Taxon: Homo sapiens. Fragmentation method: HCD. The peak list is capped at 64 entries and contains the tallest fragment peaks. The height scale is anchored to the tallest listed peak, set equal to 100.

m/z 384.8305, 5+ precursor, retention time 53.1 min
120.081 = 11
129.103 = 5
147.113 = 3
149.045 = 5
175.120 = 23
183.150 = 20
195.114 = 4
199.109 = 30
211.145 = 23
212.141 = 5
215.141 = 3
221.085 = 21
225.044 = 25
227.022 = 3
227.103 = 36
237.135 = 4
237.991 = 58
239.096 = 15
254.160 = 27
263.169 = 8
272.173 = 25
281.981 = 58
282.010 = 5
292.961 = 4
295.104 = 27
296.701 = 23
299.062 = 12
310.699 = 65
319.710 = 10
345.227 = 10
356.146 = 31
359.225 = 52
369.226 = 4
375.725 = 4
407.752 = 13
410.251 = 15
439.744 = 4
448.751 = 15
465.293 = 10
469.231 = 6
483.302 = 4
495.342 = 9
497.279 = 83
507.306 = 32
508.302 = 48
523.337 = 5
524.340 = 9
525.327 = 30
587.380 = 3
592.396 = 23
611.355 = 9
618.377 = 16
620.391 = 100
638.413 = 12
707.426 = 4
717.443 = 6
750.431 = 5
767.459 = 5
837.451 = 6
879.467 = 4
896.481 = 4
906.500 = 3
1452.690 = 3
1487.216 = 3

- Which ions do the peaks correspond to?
  - b6, 620.391
- y8++, 497.279
- b6++, 310.699
- b7++, 359.225
- y4-NH3, 508.302
- int PE, 227.103
- b5, 507.306
- int PEE, 356.146
- y4, 525.327
- int PE-CO, 199.109
- y2-H2O, 254.160
- y2, 272.173
- int PL, 211.145
- a6, 592.396
- y1, 175.120
- int PL-CO, 183.150
- b4, 410.251
- y7++, 448.751
- b8++, 407.752
- y5, 638.413
- y5++, 319.710
- y4++, 263.169
- int LPEE, 469.231
- b7, 717.443
- y6-NH3, 750.431
- y6, 767.459
- y7-H2O++, 439.744
- y7-NH3, 879.467
- int PP, 195.114

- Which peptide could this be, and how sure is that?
  PGVRPLPPLPEELPRPR (near certain, 99%)